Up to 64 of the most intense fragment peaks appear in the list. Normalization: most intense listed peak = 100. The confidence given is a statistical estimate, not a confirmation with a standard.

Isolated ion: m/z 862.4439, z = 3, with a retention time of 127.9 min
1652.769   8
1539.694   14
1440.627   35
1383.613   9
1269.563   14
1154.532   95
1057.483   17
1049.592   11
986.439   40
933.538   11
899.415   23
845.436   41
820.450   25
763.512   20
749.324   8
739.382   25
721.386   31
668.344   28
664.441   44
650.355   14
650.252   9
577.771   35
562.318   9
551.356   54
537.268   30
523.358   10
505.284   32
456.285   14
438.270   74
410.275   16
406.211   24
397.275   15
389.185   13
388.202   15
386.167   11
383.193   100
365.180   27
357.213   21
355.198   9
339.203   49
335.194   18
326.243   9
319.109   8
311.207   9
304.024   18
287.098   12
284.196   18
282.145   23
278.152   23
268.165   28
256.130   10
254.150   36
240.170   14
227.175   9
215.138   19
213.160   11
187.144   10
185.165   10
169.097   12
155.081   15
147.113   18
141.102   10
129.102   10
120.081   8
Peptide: [Gln->pyro-Glu]-QGITPGLAVILVGNDPASC[Carbamidomethyl]AYVQMK [almost certain, 99%]
PTMs: cyclisation to pyroglutamate on the N-terminus and carbamidomethylation on C19; Calculated mass: 2584.3029 Da; Error: +2.7 ppm; Bond coverage: 21 of 24; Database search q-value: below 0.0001; From protein: Bifunctional protein FolD (folD, A0AAI8MN36); Protein positions: 27-51; Protein's organism: Helicobacter cinaedi; Residues whose order the peaks leave open: Q1-I3, P5-G6
Assignments:
y1	147.113
y2	278.152
y3	406.211
y4	505.284
y5	668.344
y6	739.382
y7	899.415
y8	986.439
y9	1057.483
y10	1154.532
y10++	577.771
y11	1269.563
y12	1383.613
y13	1440.627
y14	1539.694
y15	1652.769
b3	282.145
b4	383.193
b6	537.268
b7	650.355
b8	721.386
b9	820.450
b10	933.538
y1-H2O	129.102
y3-H2O	388.202
y3-NH3	389.185
b4-H2O	365.180
a3	254.150
a4	355.198
PA-CO internal	141.102
PG internal	155.081
PA internal	169.097
VI-CO internal	185.165
IT-CO internal	187.144
VI internal	213.160
IT internal	215.138
IL internal	227.175
TPG internal	256.130
PGL internal	268.165
LAV internal	284.196
GND internal	287.098
ASC[Carbamidomethyl] internal	319.109
VIL internal	326.243
PGLA internal	339.203
VGND internal	386.167
PGLAV internal	438.270
PGLAVI internal	551.356

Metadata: Sample: Helicobacter cinaedi CCUG 18818 = ATCC BAA-847. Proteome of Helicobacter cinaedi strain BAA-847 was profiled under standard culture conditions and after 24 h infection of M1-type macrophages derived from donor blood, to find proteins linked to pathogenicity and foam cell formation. Experimental condition: strain: ATCC BAA-847. Digest: trypsin. Note that the instrument was Q Exactive HF.